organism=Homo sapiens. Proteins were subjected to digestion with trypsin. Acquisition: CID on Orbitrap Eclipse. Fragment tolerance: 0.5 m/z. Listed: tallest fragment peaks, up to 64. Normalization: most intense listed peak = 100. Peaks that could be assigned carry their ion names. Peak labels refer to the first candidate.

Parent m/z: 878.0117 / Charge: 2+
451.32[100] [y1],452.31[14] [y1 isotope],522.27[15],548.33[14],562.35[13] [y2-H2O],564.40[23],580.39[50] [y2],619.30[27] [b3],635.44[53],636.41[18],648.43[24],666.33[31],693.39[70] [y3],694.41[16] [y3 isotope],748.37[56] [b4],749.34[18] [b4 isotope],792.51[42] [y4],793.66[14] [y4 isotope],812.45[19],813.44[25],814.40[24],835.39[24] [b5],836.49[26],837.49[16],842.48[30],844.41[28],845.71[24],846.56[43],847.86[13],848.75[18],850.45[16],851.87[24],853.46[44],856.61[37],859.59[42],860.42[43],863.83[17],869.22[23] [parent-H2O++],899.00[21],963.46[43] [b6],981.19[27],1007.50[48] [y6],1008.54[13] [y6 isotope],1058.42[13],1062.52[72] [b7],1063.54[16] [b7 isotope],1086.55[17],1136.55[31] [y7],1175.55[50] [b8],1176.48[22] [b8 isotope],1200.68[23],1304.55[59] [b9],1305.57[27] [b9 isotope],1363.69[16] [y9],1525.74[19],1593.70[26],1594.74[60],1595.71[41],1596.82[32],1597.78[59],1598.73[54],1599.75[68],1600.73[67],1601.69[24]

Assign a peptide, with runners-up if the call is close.
(+304.21)-SNLESQVLEK(+304.21) - near certain

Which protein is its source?
Tubulin-specific chaperone C (TBCC, Q15814), residues 187 to 196.

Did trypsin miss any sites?
None present.

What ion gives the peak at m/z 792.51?
m/z 792.51 is labelled y4, which refers to the last 4 residues (VLEK), charge 1+.

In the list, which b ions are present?
b3, b4, b5, b6, b7, b8 and b9.